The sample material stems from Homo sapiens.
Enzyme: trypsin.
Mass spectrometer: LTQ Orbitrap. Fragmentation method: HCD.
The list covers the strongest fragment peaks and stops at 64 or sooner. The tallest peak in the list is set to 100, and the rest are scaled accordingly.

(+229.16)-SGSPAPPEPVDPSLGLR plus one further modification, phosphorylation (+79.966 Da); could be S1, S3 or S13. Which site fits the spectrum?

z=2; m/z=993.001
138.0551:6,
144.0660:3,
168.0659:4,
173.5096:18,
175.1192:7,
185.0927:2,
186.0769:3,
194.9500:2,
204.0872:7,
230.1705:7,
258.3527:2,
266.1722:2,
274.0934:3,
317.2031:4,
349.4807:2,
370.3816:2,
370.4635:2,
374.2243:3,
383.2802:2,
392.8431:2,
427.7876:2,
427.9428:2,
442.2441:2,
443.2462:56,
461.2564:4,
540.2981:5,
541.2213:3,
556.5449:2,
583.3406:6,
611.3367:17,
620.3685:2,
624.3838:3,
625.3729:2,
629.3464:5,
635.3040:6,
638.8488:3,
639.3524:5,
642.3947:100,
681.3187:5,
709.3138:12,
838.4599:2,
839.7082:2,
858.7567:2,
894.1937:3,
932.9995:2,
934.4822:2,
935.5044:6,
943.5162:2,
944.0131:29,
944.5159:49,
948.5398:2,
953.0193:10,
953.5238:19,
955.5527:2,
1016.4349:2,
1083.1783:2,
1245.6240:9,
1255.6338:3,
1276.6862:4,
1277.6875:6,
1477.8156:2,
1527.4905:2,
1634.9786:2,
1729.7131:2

The site turns out to be S3: (+229.16)-SGS(+79.97)PAPPEPVDPSLGLR. S3 accounts for b1 at 317.2031 and b2 at 374.2243, which S1 cannot do. On the basis of y6 at 642.3947, b5 at 709.3138 and y12 at 1276.6862, the site that fits is S3, not S13.

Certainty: high, 99%
Peak labels: {"y1": 175.1192, "y6": 642.3947, "y12": 1276.6862, "y12^2+": 638.8488, "b1": 317.2031, "b2": 374.2243, "b3": 541.2213, "b5": 709.3138, "y6-H2O": 624.3838, "y6-NH3": 625.3729, "b3-H3PO4": 443.2462, "b4-H3PO4": 540.2981, "b5-H3PO4": 611.3367, "b8-H3PO4": 934.4822, "b11-H3PO4": 1245.6240, "a5": 681.3187, "p-H3PO4^2+": 944.0131, "internal-PS": 185.0927, "internal-PPEPVD": 635.3040, "tag ion": 230.1705, "p-H3PO4^2+ isotope": 944.5159}